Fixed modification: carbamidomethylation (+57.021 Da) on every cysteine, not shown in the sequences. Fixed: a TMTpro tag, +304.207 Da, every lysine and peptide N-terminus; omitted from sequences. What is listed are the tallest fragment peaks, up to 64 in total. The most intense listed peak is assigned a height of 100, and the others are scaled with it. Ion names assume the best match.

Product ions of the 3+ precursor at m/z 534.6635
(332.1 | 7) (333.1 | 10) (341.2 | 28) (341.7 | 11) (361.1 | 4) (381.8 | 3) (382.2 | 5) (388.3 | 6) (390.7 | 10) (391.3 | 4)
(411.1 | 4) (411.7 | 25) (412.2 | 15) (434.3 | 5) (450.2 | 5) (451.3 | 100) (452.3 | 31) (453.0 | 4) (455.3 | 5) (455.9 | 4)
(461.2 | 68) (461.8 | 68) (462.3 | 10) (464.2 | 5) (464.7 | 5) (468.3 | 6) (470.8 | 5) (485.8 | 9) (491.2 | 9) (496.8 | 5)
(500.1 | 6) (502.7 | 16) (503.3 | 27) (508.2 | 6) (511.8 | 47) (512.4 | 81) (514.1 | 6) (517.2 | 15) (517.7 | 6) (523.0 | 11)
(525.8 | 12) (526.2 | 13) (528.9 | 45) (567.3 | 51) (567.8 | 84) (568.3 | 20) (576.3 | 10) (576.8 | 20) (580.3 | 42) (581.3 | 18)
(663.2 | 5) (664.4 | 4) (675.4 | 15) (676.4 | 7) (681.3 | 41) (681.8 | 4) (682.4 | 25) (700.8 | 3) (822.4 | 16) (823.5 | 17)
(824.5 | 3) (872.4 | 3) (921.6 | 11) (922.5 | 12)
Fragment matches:
341.2  y3^2+
390.7  y4^2+
411.7  b5^2+
434.3  y1-NH3
451.3  y1
452.3  y1 isotope
461.8  b6^2+
511.8  b7^2+
528.9  prec-H2O^3+
567.3  b8-H2O^2+
576.8  b8^2+
580.3  y2
581.3  y2 isotope
675.4  b4
676.4  b4 isotope
681.3  y3
822.4  b5
921.6  b6
Proposed sequence: ASLVFVTEK
Conf.: confident
Molecular formula: C62[13C]14H126N12[15N]4O20
Monoisotopic mass: 1600.9685 Da
Precursor error: +0.1 ppm
Backbone bonds with an ion: 5 of 8
Observed mass: 1600.969 Da

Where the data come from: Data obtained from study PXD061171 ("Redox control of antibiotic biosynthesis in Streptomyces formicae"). This one is from Streptomyces formicae. Sample details: material: whole-cell biomass; medium: SFM agar; time: 5 days growth. Digested with trypsin. The mass spectrometer used was Orbitrap Eclipse, with CID as the fragmentation method. The fragment scans are low resolution (about ±0.5 m/z).